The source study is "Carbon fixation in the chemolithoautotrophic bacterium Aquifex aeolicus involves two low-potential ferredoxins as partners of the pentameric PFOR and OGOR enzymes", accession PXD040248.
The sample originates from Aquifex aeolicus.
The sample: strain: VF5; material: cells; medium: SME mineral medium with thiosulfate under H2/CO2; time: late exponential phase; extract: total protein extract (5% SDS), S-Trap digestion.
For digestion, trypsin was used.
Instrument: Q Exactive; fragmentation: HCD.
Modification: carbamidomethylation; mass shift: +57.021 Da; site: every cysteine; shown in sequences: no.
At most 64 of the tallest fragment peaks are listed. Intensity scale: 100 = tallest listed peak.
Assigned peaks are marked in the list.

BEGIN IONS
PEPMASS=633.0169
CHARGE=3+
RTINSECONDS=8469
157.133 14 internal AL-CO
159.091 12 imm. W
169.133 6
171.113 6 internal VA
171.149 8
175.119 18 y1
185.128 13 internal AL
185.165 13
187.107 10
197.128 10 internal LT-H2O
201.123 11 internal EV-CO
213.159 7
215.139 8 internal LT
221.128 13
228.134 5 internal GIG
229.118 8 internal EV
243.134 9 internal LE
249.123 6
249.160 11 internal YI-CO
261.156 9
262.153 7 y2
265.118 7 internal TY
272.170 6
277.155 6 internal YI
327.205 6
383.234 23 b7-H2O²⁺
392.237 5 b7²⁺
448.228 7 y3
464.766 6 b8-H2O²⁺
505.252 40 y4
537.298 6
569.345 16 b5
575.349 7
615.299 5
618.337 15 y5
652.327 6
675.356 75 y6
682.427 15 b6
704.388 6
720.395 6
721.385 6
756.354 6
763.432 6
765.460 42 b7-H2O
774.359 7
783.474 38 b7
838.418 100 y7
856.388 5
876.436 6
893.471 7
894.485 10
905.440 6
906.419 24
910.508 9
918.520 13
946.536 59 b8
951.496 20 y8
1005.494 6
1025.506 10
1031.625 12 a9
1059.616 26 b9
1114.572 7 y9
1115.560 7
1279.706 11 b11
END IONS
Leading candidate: RLEVALTYIYGIGWSR
Match confidence: very high, 99%
Other candidates: nothing close
PTMs: none | Molecular formula: C89H137N23O23 | Calculated monoisotopic mass: 1896.0258 Da | Precursor error: +1.6 ppm | Bond coverage: 11 of 15 | Taxon: Aquifex aeolicus | Precursor neutral mass: 1896.029 Da | Residues whose order the peaks leave open: R1-A5